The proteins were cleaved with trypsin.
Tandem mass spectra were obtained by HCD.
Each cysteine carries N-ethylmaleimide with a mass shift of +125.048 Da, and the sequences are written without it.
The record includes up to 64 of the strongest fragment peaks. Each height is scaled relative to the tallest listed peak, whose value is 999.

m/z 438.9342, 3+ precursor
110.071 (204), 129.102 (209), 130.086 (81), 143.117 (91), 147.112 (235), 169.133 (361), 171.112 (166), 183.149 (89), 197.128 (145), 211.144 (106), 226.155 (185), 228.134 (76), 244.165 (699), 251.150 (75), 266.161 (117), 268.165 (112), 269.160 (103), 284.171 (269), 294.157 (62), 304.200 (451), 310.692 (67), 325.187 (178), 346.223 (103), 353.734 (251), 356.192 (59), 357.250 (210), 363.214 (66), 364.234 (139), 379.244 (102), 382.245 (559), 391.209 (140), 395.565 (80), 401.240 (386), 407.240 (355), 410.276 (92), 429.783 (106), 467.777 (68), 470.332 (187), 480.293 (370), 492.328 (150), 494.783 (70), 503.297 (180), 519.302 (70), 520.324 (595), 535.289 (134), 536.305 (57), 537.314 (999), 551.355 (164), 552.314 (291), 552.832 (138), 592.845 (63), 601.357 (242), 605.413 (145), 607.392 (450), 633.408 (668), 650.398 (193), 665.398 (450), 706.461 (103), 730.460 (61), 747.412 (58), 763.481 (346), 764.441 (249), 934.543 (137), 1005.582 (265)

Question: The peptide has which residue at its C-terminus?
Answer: K = lysine.

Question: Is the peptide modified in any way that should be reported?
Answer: Negative.

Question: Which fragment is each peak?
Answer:
ion	m/z
y1	147.112
y2	284.171
y4	480.293
y5	537.314
y5++	269.160
y6	650.398
y7	764.441
y9	934.543
y9++	467.777
y10	1005.582
y10++	503.297
y11++	552.832
y12++	601.357
y12+++	401.240
b2	211.144
b6	551.355
b7	665.398
y1-H2O	129.102
y1-NH3	130.086
y2-H2O	266.161
y7-NH3	747.412
y10-NH3++	494.783
y12-NH3++	592.845
a2	183.149
internal VAG	228.134
internal PVA	268.165
internal PVAG	325.187
internal AGIN	356.192
internal GPVH	391.209
internal PVAGIN	552.314
immonium H	110.071

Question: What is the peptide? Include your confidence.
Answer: IPVAGINIGPVHK
Estimated probability: 99%
Other contenders: none